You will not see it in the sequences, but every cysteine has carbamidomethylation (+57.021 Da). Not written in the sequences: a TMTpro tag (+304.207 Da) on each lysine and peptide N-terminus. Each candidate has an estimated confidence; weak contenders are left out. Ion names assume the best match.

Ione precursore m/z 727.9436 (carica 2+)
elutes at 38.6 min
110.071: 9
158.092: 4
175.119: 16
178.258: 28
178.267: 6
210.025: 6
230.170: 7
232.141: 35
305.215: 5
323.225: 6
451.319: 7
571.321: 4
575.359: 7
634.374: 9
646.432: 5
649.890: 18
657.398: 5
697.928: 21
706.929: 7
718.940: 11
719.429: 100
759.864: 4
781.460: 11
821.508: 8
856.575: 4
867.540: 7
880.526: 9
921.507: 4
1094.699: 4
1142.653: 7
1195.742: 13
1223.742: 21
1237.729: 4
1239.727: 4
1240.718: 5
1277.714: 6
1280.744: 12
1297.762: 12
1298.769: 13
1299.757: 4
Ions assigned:
| m/z | ion |
|---|---|
| 175.119 | y1 +R |
| 232.141 | y2 +G |
| 571.321 | y5 +PIE |
| 781.460 | y7 +PL |
| 880.526 | y8 +V |
| 575.359 | b3 +GGR |
| 1094.699 | b8 |
| 1223.742 | b9 +E |
| 158.092 | y1-NH3 |
| 657.398 | b4-NH3 |
| 867.540 | b6-NH3 |
| 1195.742 | a9 |
| 718.940 | precursor-H2O++ |
| 719.429 | precursor-NH3++ |
| 305.215 | cleaved tag |
Leading candidate: GGRVPLPIEGR
Assignment confidence: high
Modifications: only the fixed ones
Molecular formula: C58[13C]7H112N18[15N]2O17
Theoretical neutral mass: 1453.8690 Da
Bonds covered: 6 of 10
Source protein: Alpha-sarcoglycan (Sgca, P82350)
Residues: 182-192
Protein's organism: Mus musculus
Neutral mass: 1453.873 Da
Stretches of unproven order: G1-R3, P5-L6, P7-I8

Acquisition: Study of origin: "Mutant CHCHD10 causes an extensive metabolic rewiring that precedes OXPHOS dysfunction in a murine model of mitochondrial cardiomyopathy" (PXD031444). The sample was obtained from Mus musculus. The digest was prepared with trypsin. Tandem mass spectra were obtained on Orbitrap Fusion Lumos by means of HCD fragmentation.